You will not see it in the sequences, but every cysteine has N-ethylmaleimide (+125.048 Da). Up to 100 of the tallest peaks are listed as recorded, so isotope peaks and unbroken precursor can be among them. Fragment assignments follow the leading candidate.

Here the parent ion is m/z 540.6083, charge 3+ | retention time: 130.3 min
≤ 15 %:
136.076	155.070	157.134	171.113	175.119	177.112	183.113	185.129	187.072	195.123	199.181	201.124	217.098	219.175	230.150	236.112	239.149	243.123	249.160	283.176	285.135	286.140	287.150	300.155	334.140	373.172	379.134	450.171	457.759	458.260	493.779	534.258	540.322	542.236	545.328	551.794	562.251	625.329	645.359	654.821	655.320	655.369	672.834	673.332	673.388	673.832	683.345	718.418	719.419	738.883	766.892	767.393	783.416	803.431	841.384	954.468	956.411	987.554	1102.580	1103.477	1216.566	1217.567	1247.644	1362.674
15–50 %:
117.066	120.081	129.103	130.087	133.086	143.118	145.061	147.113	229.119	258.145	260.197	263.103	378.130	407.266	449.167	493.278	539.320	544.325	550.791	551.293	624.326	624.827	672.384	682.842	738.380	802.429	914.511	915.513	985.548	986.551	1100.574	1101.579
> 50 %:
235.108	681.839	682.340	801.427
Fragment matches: 117.066 is a2; 120.081 is Imm-F; 129.103 is y1-H2O; 130.087 is y1-NH3; 143.118 is internal GI-CO; 145.061 is b2; 147.113 is y1; 157.134 is internal AL-CO; 171.113 is internal GI; 185.129 is internal AL; 187.072 is internal DA; 201.124 is internal ID-CO; 229.119 is internal ID; 230.150 is a3; 235.108 is internal DF-CO; 236.112 is internal DF-CO 13C; 258.145 is b3; 260.197 is y2; 263.103 is internal DF; 285.135 is internal HF; 286.140 is internal GID; 300.155 is internal DAL; 334.140 is internal FDA; 373.172 is b4; 378.130 is internal DFD; 379.134 is internal DFD 13C; 407.266 is y3; 449.167 is internal DFDA; 450.171 is internal DFDA 13C; 457.759 is y7 2+; 458.260 is y7 2+ 13C; 493.278 is y8 2+; 493.779 is y8 2+ 13C; 542.236 is internal EQHF; 544.325 is y4; 545.328 is y4 13C; 550.791 is y9 2+; 551.293 is y9 2+ 13C; 551.794 is y9 2+ 13C2; 624.326 is y10 2+; 624.827 is y10 2+ 13C; 625.329 is y10 2+ 13C2; 672.384 is y5; 672.834 is y11-H2O 2+; 673.332 is y11-H2O 2+ 13C; 673.388 is y5 13C; 673.832 is y11-H2O 2+ 13C2; 681.839 is y11 2+; 682.340 is y11 2+ 13C; 682.842 is y11 2+ 13C2; 683.345 is y11 2+ 13C3; 738.380 is y12 2+; 738.883 is y12 2+ 13C; 766.892 is y13 2+; 767.393 is y13 2+ 13C; 783.416 is y6-H2O; 801.427 is y6; 802.429 is y6 13C; 803.431 is y6 13C2; 914.511 is y7; 915.513 is y7 13C; 985.548 is y8; 986.551 is y8 13C; 987.554 is y8 13C2; 1100.574 is y9; 1101.579 is y9 13C; 1102.580 is y9 13C2; 1247.644 is y10; 1362.674 is y11
Best match: SGIDFDALEQHFIK (prob. 0.99)
Mods: none
Formula: C74H110N18O23
Theoretical neutral mass: 1618.7991 Da
Backbone bonds with an ion: 13 of 13

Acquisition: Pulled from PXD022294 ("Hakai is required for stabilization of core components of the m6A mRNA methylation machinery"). organism=Drosophila melanogaster. Enzyme used for proteolysis: trypsin. MS2 spectra: HCD, acquired on Q Exactive Plus.